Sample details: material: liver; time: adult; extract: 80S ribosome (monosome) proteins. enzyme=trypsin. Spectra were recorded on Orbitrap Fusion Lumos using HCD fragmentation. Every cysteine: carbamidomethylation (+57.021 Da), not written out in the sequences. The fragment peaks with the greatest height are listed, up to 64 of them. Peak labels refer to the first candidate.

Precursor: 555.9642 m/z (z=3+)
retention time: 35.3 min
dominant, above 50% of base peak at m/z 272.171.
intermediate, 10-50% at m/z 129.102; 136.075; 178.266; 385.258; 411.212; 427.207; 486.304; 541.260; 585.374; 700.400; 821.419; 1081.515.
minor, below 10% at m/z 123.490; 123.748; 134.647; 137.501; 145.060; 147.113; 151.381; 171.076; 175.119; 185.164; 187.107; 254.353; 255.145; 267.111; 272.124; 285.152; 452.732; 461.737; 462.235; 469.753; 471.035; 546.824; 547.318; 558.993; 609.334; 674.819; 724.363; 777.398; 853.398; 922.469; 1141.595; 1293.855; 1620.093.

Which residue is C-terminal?
R, arginine.

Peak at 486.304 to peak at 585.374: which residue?
Difference 99.070, in line with valine (V) (residue mass 99.068).

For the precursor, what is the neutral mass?
It is 1664.871 Da, since (m/z − 1.00728) × 3 gives that value.

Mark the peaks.
y1 175.12, y2-NH3 255.15, internal EH 267.11, y2 272.17, y3 385.26, b7++ 427.21, y4 486.30, b9++ 541.26, y5 585.37, y6 700.40, b7 853.40, b9 1081.52

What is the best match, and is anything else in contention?
IKEHEESLDVTIPR (firm)

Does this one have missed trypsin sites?
1 in total, after K2.

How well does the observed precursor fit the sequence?
Theoretical m/z = 555.9651, thus error = -1.5 ppm.

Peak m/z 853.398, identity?
m/z 853.398 is assigned as b7, that is, the first 7 residues (IKEHEES), charge 1+.

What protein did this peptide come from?
Cytochrome P450 2C37 (Cyp2c37, P56654), residues 248 to 261 (not unique: other genes encoding it, 1).